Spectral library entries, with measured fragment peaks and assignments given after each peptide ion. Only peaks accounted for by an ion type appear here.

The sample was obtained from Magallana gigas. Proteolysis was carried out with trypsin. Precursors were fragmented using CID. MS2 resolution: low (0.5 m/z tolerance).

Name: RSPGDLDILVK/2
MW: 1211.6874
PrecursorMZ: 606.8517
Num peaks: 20
246.28 8 y2
359.34 7 y3
427.78 9 b8²⁺ or y8-H2O²⁺
472.43 49 y4
473.44 9 y4 isotope
484.52 26 b9²⁺
513.30 46 b5
514.33 13 b5 isotope
597.70 53 precursor-H2O²⁺
700.47 24 y6
701.58 8 y6 isotope
741.44 100 b7
742.46 29 b7 isotope
854.43 44 b8
855.57 15 b8 isotope
967.55 61 b9
968.58 25 b9 isotope
1056.60 6 y10
1066.57 53 b10
1067.65 21 b10 isotope
Probability: 99%